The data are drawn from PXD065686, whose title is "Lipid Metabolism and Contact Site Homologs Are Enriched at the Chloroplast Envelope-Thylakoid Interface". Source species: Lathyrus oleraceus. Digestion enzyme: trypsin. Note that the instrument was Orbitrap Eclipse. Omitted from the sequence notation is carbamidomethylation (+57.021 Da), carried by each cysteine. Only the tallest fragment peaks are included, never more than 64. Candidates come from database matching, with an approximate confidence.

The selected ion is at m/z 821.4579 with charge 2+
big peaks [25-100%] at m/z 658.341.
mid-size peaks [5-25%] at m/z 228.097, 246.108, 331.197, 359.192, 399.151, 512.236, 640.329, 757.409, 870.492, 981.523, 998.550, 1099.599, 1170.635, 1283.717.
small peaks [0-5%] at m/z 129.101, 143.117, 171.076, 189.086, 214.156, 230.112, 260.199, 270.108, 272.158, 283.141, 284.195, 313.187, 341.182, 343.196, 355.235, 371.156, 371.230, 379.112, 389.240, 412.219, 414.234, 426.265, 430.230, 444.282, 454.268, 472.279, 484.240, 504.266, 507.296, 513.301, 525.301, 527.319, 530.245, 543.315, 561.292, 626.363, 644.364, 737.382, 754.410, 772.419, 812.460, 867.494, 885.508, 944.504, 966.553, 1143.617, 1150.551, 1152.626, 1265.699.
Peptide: STGIIATQLVPGDELK (prob. 0.99)
Modified residues: none; Theoretical neutral mass: 1640.8985 Da; Mass error: +1.7 ppm; Intensity explained: 89%; Order taken from the database: S1-T2, L15-K16
Assignments: y6 = 658.341, y11 = 1170.635, y10 = 1099.599, y7 = 757.409, b4 = 359.192, b3-H2O = 228.097, a4 = 331.197, y12 = 1283.717, y8 = 870.492, int(PGDE) = 399.151, int(PGDEL) = 512.236, y9 = 998.550, y9-NH3 = 981.523, y6-H2O = 640.329, b3 = 246.108, a5 = 444.282, b5 = 472.279, int(IATQ) = 414.234, b9 = 885.508, b5-H2O = 454.268, y11-H2O = 1152.626, b4-H2O = 341.182, b9-H2O = 867.494, b8-H2O = 754.410, y3 = 389.240, b6 = 543.315, int(TQL) = 343.196, int(PGD) = 270.108, y5 = 561.292, b8 = 772.419, int(TQ) = 230.112, int(GII) = 284.195, y12-H2O = 1265.699, y3-H2O = 371.230, b2 = 189.086, y2 = 260.199, b2-H2O = 171.076, b10-H2O = 966.553, b6-H2O = 525.301, y1-H2O = 129.101, y4 = 504.266, b7 = 644.364, int(GIIA) = 355.235, int(TGI) = 272.158